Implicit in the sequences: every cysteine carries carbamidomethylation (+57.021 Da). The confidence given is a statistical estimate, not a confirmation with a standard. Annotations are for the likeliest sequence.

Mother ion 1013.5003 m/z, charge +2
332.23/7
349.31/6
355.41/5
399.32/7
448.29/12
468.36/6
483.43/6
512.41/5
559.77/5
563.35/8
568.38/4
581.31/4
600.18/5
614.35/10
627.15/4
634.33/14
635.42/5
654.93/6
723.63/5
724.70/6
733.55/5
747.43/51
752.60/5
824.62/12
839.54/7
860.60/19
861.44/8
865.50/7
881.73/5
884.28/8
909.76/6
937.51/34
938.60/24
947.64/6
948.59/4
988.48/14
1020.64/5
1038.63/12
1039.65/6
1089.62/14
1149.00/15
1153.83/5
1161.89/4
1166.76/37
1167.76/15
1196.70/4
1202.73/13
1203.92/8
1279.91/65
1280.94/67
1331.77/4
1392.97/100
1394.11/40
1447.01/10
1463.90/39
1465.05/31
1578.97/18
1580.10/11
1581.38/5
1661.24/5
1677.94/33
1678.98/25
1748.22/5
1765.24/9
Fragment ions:
- 349.31: y3 +SQD
- 448.29: y4 +V
- 563.35: y5 +D
- 634.33: y6 +A
- 747.43: y7 +I
- 860.60: y8 +I
- 988.48: y9 +Q
- 1089.62: y10 +T
- 1202.73: y11 +L
- 1331.77: y12 +E
- 824.62: b7
- 937.51: b8 +L
- 1038.63: b9 +T
- 1166.76: b10 +Q
- 1279.91: b11 +I
- 1392.97: b12 +I
- 1463.90: b13 +A
- 1578.97: b14 +D
- 1677.94: b15 +V
- 1765.24: b16 +S
- 332.23: y3-NH3
- 1020.64: b9-H2O
- 909.76: a8
- 1447.01: y13 or b13-NH3
- 635.42: y6 M+1
- 861.44: y8 M+1
- 938.60: b8 M+1
- 1039.65: b9 M+1
- 1167.76: b10 M+1
- 1203.92: y11 M+1
- 1394.11: b12 M+1
- 1465.05: b13 M+1
- 1580.10: b14 M+1
- 1678.98: b15 M+1
Possible identities:
* ITHEVDELTQIIADVSQD [99%]
PTMs: none
Elemental formula: C86H140N22O34
Calculated monoisotopic mass: 2024.9902 Da
Error: -2.1 ppm
Matched intensity: 75%
Bond coverage: 11 of 17
Source protein: DNA-directed RNA polymerase II subunit RPB9 (POLR2I, P36954)
Organism: Homo sapiens
Precursor neutral mass: 2024.986 Da
Cleavage: one end was not made by the enzyme
Order not fixed by the main ion series: I1-D6, Q17-D18

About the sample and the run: The sample originates from Homo sapiens. The sample: strain: HEK293T; material: nucleosome/chromatin fraction; extract: affinity purification. Digestion enzyme: trypsin. Fragment tolerance: 0.5 m/z.